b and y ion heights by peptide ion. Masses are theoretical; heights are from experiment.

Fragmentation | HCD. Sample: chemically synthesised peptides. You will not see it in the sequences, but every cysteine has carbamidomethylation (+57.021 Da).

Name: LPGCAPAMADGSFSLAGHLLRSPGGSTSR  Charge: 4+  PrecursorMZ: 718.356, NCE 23
1) 175.119[12] (y1)
2) 211.144[25] (b2)
3) 268.166[13] (b3)
4) 423.234[11] (y12+++)
5) 428.196[7] (b4)
6) 442.241[9] (y13+++)
7) 452.733[10] (y9++)
8) 465.920[9] (y14+++)
9) 499.233[29] (b5)
10) 503.615[8] (y15+++)
11) 509.275[15] (y10++)
12) 532.625[19] (y16+++)
13) 565.817[15] (y11++)
14) 581.648[25] (y17+++)
15) 629.666[18] (y19+++)
16) 634.347[28] (y12++)
17) 661.326[31] (y7)
18) 662.858[100] (y13++)
19) 667.323[24] (b7)
20) 668.008[21] (y20+++)
21) 691.687[23] (y21+++)
22) 698.376[87] (y14++)
23) 735.367[11] (y22+++)
24) 748.358[17] (y8)
25) 754.918[32] (y15++)
26) 791.397[72] (y24+++)
27) 798.434[89] (y16++)
28) 815.076[64] (y25+++)
29) 870.425[27] (b27+++)
30) 943.995[14] (y19++)
31) 1001.509[17] (y20++)

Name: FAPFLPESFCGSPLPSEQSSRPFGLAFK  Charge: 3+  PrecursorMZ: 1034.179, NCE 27
1) 147.113[1] (y1)
2) 219.113[3] (b2)
3) 294.181[2] (y2)
4) 316.166[6] (b3)
5) 365.218[1] (y3)
6) 463.234[10] (b4)
7) 478.302[1] (y4)
8) 535.324[1] (y5)
9) 576.318[18] (b5)
10) 619.338[1] (y11++)
11) 775.902[10] (y14++)
12) 779.445[2] (y7)
13) 832.444[1] (y15++)
14) 880.970[8] (y16++)
15) 924.486[2] (y17++)
16) 952.997[6] (y18++)
17) 1022.578[1] (y9)
18) 1033.012[7] (y19++)
19) 1106.546[5] (y20++)
20) 1109.610[2] (y10)
21) 1150.062[11] (y21++)
22) 1214.584[4] (y22++)
23) 1237.669[2] (y11)
24) 1263.110[100] (y23++)
25) 1319.652[7] (y24++)
26) 1366.711[1] (y12)
27) 1393.186[1] (y25++)
28) 1441.713[4] (y26++)
29) 1453.743[1] (y13)
30) 1550.796[9] (y14)
31) 1663.880[1] (y15)
32) 1760.933[5] (y16)

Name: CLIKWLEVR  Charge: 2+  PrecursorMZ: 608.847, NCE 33
1) 175.119[29] (y1)
2) 274.122[100] (b2)
3) 274.187[60] (y2)
4) 387.206[25] (b3)
5) 403.230[12] (y3)
6) 415.748[8] (y6++)
7) 516.314[22] (y4)
8) 701.380[4] (b5)
9) 702.393[65] (y5)
10) 814.464[6] (b6)
11) 830.488[36] (y6)
12) 943.572[26] (y7)

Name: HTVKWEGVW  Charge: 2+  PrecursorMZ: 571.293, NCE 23
1) 205.097[43] (y1)
2) 239.114[28] (b2)
3) 304.166[6] (y2)
4) 338.182[6] (b3)
5) 361.187[7] (y3)
6) 391.203[6] (b6++)
7) 419.714[5] (b7++)
8) 466.277[5] (b4)
9) 469.248[100] (b8++)
10) 490.230[2] (y4)
11) 652.357[4] (b5)
12) 676.309[4] (y5)
13) 781.399[11] (b6)
14) 804.404[7] (y6)
15) 838.421[6] (b7)
16) 903.472[27] (y7)
17) 937.489[35] (b8)
18) 1004.520[23] (y8)

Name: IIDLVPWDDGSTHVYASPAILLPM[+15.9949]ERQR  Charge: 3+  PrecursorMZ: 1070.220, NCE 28
1) 175.119[5] (y1)
2) 227.175[15] (b2)
3) 303.178[1] (y2)
4) 342.202[100] (b3)
5) 416.708[2] (y6++)
6) 455.286[33] (b4)
7) 459.279[3] (y3)
8) 529.792[2] (y8++)
9) 554.355[7] (b5)
10) 670.379[2] (y11++)
11) 749.414[1] (y13++)
12) 830.946[4] (y14++)
13) 832.409[3] (y6)
14) 945.493[1] (y7)
15) 949.009[2] (y16++)
16) 952.514[1] (b8)
17) 999.533[1] (y17++)
18) 1058.578[1] (y8)
19) 1071.560[25] (y19++)
20) 1129.073[5] (y20++)
21) 1186.587[3] (y21++)
22) 1279.626[2] (y22++)
23) 1311.170[1] (b24++)
24) 1328.153[35] (y23++)
25) 1377.687[2] (y24++)
26) 1426.783[1] (y12)

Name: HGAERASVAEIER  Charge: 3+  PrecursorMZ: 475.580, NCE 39
1) 175.119[37] (y1)
2) 195.088[11] (b2)
3) 266.125[2] (b3)
4) 276.138[4] (b5++)
5) 304.162[4] (y2)
6) 311.656[1] (b6++)
7) 355.172[5] (b7++)
8) 395.167[2] (b4)
9) 404.707[4] (b8++)
10) 417.246[13] (y3)
11) 440.225[10] (b9++)
12) 504.746[14] (b10++)
13) 515.786[9] (y9++)
14) 546.288[8] (y4)
15) 561.289[1] (b11++)
16) 580.307[3] (y10++)
17) 615.826[13] (y11++)
18) 617.325[21] (y5)
19) 625.810[1] (b12++)
20) 644.336[100] (y12++)
21) 709.338[1] (b7)
22) 716.394[7] (y6)
23) 803.426[11] (y7)
24) 808.406[1] (b8)
25) 874.463[14] (y8)
26) 879.443[2] (b9)
27) 1008.486[4] (b10)